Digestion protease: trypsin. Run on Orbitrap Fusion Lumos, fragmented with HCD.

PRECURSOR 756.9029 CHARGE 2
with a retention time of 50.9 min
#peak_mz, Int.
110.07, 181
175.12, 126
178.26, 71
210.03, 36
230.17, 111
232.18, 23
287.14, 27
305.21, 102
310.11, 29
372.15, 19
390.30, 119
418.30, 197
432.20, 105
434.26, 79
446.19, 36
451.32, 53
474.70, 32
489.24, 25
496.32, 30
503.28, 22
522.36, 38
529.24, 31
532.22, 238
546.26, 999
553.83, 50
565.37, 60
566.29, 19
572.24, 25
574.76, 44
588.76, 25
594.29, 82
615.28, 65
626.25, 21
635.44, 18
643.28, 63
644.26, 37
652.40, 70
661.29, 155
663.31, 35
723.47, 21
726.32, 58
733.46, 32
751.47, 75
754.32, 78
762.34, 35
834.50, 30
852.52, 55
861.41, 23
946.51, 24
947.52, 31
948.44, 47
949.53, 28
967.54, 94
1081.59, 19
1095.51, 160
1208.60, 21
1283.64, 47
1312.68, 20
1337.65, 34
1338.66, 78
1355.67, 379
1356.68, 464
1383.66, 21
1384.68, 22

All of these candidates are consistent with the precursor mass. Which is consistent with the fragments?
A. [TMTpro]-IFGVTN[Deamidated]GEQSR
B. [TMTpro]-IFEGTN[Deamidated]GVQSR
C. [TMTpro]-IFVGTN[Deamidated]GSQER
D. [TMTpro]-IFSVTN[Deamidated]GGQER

D. Matches (b and y ions) = 5 for A, 5 for B, 6 for C and 15 for D.

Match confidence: confident
Annotation: 175.12 is y1+, 287.14 is y2-NH3+, 305.21 is cleaved tag, 372.15 is internal GGQE, 390.30 is a1+, 418.30 is b1+, 489.24 is y4+, 529.24 is y5-NH3+, 546.26 is y5+, 565.37 is b2+, 643.28 is y6-H2O+, 644.26 is y6-NH3+, 652.40 is b3+, 661.29 is y6+, 723.47 is a4+, 733.46 is b4-H2O+, 751.47 is b4+, 762.34 is y7+, 834.50 is b5-H2O+, 852.52 is b5+, 861.41 is y8+, 948.44 is y9+, 949.53 is b6-H2O+, 967.54 is b6+, 1081.59 is b8+, 1095.51 is y10+